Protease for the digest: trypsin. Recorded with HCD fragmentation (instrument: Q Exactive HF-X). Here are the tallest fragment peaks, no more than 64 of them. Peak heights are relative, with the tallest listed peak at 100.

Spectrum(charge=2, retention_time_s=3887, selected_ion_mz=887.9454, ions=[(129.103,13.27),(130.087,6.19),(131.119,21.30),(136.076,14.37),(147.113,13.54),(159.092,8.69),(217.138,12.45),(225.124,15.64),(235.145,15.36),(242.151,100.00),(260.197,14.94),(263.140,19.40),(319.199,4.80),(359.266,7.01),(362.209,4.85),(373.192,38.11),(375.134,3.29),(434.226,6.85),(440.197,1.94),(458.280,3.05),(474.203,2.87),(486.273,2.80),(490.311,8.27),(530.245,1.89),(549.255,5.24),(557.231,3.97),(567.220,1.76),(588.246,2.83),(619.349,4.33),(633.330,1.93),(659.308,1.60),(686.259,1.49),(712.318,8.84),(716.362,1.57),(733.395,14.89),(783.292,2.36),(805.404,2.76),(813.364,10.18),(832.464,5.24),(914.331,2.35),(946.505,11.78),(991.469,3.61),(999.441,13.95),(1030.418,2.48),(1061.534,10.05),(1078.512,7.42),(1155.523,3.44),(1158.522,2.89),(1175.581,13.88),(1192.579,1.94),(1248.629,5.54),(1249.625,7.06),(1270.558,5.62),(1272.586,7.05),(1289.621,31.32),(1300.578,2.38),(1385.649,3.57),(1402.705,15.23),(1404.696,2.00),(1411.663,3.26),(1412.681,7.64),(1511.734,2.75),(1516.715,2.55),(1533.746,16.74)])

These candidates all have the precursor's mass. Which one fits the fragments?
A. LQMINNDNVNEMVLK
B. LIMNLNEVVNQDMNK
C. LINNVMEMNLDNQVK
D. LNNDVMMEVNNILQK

A

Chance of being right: 0.99
Annotation: 129.103 [y1-H2O], 130.087 [y1-NH3], 147.113 [y1], 225.124 [b2-NH3], 242.151 [b2], 260.197 [y2], 359.266 [y3], 373.192 [b3], 375.134 [internal NEM], 458.280 [a4], 474.203 [internal VNEM], 486.273 [b4], 490.311 [y4], 619.349 [y5], 716.362 [y6-NH3], 733.395 [y6], 832.464 [y7], 946.505 [y8], 1061.534 [y9], 1175.581 [y10], 1272.586 [y11-NH3], 1289.621 [y11], 1402.705 [y12], 1516.715 [y13-NH3], 1533.746 [y13]